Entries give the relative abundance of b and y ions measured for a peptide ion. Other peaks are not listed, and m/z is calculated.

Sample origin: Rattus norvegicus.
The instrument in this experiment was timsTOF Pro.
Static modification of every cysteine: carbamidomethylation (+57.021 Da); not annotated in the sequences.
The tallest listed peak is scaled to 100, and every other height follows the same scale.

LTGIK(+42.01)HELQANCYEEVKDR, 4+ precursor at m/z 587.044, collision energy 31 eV
215.139 8 [b2];
272.160 18 [b3];
290.146 3 [y2];
346.708 26 [b6^2];
388.201 19 [y6^2];
411.229 21 [b7^2];
418.241 37 [y3];
469.733 27 [y7^2];
517.309 35 [y4];
531.801 27 [b9^2];
549.748 30 [y8^2];
567.319 15 [b10^2];
606.769 29 [y9^2];
624.341 24 [b11^2];
642.288 52 [y10^2];
646.352 37 [y5];
692.409 15 [b6];
704.356 20 [b12^2];
706.317 32 [y11^2];
762.859 20 [y12^2];
775.394 100 [y6];
821.452 13 [b7];
827.380 33 [y13^2];
895.910 22 [y14^2];
934.536 11 [b8];
938.458 30 [y7];
964.465 12 [b16^2];
980.963 27 [y15^2];
1062.594 13 [b9];
1098.488 7 [y8];
1212.531 19 [y9];
1283.568 4 [y10]

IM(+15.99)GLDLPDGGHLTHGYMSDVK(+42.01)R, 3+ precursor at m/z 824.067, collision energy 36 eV
261.127 24 [b2];
318.148 24 [b3];
431.232 41 [b4];
444.293 12 [y3];
546.259 54 [b5];
559.320 20 [y4];
561.766 18 [b11^2];
567.772 17 [y9^2];
618.296 6 [y10^2];
618.308 9 [b12^2];
646.352 19 [y5];
659.343 47 [b6];
668.832 29 [b13^2];
674.838 11 [y11^2];
737.361 25 [b14^2];
743.367 16 [y12^2];
765.872 24 [b15^2];
771.878 13 [y13^2];
777.392 15 [y6];
800.388 24 [y14^2];
847.404 14 [b16^2];
857.902 11 [y15^2];
871.423 18 [b8];
906.428 100 [y16^2];
912.924 21 [b17^2];
940.456 19 [y7];
962.970 38 [y17^2];
997.477 10 [y8];
1013.953 35 [b19^2];
1020.484 67 [y18^2];
1077.026 17 [y19^2];
1105.537 37 [y20^2];
1134.536 15 [y9];
1179.054 18 [y21^2];
1235.584 14 [y10];
1235.609 5 [b12];
1336.657 11 [b13];
1348.668 8 [y11]

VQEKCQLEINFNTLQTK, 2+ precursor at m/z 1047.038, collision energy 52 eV
376.219 100 [y3];
485.272 39 [b4];
645.302 43 [b5];
704.394 94 [y6];
773.361 64 [b6];
851.462 87 [y7];
886.445 96 [b7];
965.505 54 [y8];
1078.589 57 [y9];
1242.615 57 [b10];
1320.716 97 [y11]

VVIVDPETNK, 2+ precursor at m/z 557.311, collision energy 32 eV
362.203 65 [y3];
588.299 82 [y5];
703.326 44 [y6];
802.394 100 [y7];
915.478 98 [y8];
1014.547 51 [y9]

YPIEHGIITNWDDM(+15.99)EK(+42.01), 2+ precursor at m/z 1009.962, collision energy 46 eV
189.123 81 [y1];
318.166 100 [y2];
465.201 66 [y3];
503.250 59 [b4];
580.228 82 [y4];
695.255 73 [y5];
881.335 34 [y6];
923.499 99 [b8];
995.378 77 [y7];
1024.546 9 [b9];
1096.425 87 [y8];
1138.589 55 [b10];
1324.668 32 [b11];
1439.695 46 [b12];
1554.722 35 [b13];
1701.758 30 [b14]

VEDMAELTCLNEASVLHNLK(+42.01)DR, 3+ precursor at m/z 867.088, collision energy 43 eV
229.118 79 [b2];
344.145 40 [b3];
460.251 7 [y3];
475.186 80 [b4];
546.223 76 [b5];
562.315 30 [y9^2];
573.336 43 [y4];
675.265 81 [b6];
687.378 26 [y5];
719.376 48 [y12^2];
775.918 58 [y13^2];
788.349 52 [b7];
824.437 27 [y6];
855.933 52 [y14^2];
889.397 13 [b8];
906.457 48 [y15^2];
937.521 38 [y7];
962.999 60 [y16^2];
1027.520 52 [y17^2];
1036.590 15 [y8];
1063.039 100 [y18^2];
1123.622 28 [y9];
1128.559 33 [y19^2];
1162.512 36 [b10];
1186.073 32 [y20^2];
1194.659 27 [y10];
1250.594 38 [y21^2]

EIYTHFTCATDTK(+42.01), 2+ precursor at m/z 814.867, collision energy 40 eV
243.134 37 [b2];
290.171 91 [y2];
405.198 78 [y3];
406.197 31 [b3];
506.246 100 [y4];
507.245 16 [b4];
577.283 53 [y5];
644.304 39 [b5];
737.313 50 [y6];
791.372 38 [b6];
838.361 13 [y7];
892.420 44 [b7];
985.430 17 [y8];
1052.451 39 [b8];
1122.488 17 [y9];
1123.488 38 [b9];
1223.536 11 [y10];
1224.535 23 [b10];
1339.562 31 [b11];
1386.599 11 [y11];
1440.610 41 [b12]

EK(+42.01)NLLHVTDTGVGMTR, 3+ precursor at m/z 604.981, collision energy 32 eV
282.152 63 [y5^2];
300.155 51 [b2];
389.216 57 [b6^2];
407.207 49 [y3];
414.198 11 [b3];
464.229 100 [y4];
489.274 17 [b8^2];
518.758 49 [y10^2];
527.282 41 [b4];
563.297 86 [y5];
587.288 51 [y11^2];
597.312 57 [b10^2];
620.318 55 [y6];
640.366 27 [b5];
643.830 54 [y12^2];
675.357 34 [b12^2];
700.372 86 [y13^2];
721.366 61 [y7];
757.393 56 [y14^2];
769.388 26 [b14^2];
777.425 56 [b6];
836.393 42 [y8];
842.446 31 [y15^2];
937.441 41 [y9];
977.541 14 [b8];
1036.509 36 [y10];
1092.568 22 [b9];
1173.568 14 [y11];
1250.638 30 [b11]

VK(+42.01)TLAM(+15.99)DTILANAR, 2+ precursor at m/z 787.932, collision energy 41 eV
246.156 46 [y2];
270.181 28 [b2];
360.199 70 [y3];
371.229 63 [b3];
431.236 54 [y4];
484.313 39 [b4];
544.320 46 [y5];
555.350 37 [b5];
657.404 37 [y6];
702.385 41 [b6];
758.452 42 [y7];
817.412 13 [b7];
873.479 100 [y8];
918.460 37 [b8];
1020.514 59 [y9];
1031.544 44 [b9];
1091.551 43 [y10];
1204.635 39 [y11];
1305.683 25 [y12]

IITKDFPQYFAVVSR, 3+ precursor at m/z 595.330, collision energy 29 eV
339.700 76 [y6^2];
460.288 34 [y4];
472.266 64 [b8^2];
531.325 69 [y5];
553.798 100 [b9^2];
678.393 54 [y6];
718.413 88 [b6];
779.407 52 [y13^2];
841.457 51 [y7];
943.525 16 [b8];
969.515 61 [y8];
1066.568 34 [y9];
1106.588 21 [b9];
1328.663 53 [y11];
1670.890 7 [y14]

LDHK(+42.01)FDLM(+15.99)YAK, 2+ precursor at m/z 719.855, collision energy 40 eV
218.150 81 [y2];
229.118 49 [b2];
366.177 100 [b3];
381.213 64 [y3];
528.249 39 [y4];
536.283 74 [b4];
641.333 74 [y5];
683.351 38 [b5];
756.360 61 [y6];
798.378 45 [b6];
903.428 94 [y7];
911.462 38 [b7];
1058.498 61 [b8];
1073.534 26 [y8];
1210.593 11 [y9];
1221.561 40 [b9];
1292.598 44 [b10]

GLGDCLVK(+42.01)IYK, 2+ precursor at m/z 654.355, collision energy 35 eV
228.134 11 [b3];
310.176 26 [y2];
343.161 24 [b4];
423.260 14 [y3];
503.192 14 [b5];
593.366 100 [y4];
616.276 26 [b6];
692.434 56 [y5];
715.344 22 [b7];
805.518 25 [y6];
885.450 14 [b8];
965.549 34 [y7];
998.534 10 [b9];
1080.576 17 [y8];
1137.597 27 [y9]

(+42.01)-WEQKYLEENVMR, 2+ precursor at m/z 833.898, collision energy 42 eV
405.228 71 [y3];
519.271 78 [y4];
648.313 57 [y5];
777.356 90 [y6];
777.357 100 [b5];
1019.483 65 [b7];
1148.526 9 [b8];
1262.569 29 [b9];
1438.699 65 [y11]